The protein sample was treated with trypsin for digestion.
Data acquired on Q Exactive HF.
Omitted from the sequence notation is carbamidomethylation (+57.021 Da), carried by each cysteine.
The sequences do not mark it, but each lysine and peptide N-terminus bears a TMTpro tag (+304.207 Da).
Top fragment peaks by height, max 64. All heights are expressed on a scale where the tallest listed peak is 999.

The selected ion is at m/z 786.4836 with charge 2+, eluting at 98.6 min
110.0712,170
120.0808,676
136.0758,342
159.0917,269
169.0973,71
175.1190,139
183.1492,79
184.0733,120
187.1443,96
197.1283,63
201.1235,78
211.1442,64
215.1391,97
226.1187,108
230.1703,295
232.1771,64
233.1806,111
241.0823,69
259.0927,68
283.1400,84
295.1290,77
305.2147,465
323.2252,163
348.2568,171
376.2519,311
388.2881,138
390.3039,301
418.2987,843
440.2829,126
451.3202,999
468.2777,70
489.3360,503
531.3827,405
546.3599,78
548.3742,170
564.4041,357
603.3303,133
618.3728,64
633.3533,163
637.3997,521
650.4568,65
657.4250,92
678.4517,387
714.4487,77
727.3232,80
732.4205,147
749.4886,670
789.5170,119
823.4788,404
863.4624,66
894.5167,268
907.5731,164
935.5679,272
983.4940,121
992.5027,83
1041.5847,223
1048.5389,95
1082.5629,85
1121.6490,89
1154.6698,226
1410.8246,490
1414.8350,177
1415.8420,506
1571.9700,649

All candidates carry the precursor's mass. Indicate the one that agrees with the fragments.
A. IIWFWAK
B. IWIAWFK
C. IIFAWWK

Candidate C.

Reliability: 0.99
Identified fragments: 451.32: y1; 637.40: y2; 823.48: y3; 894.52: y4; 1041.58: y5; 1154.67: y6; 418.30: b1; 531.38: b2; 678.45: b3; 749.49: b4; 935.57: b5; 1121.65: b6; 390.30: a1; 650.46: a3; 907.57: a5; 1571.97: prec; 120.08: immonium F; 159.09: immonium W; 305.21: tag ion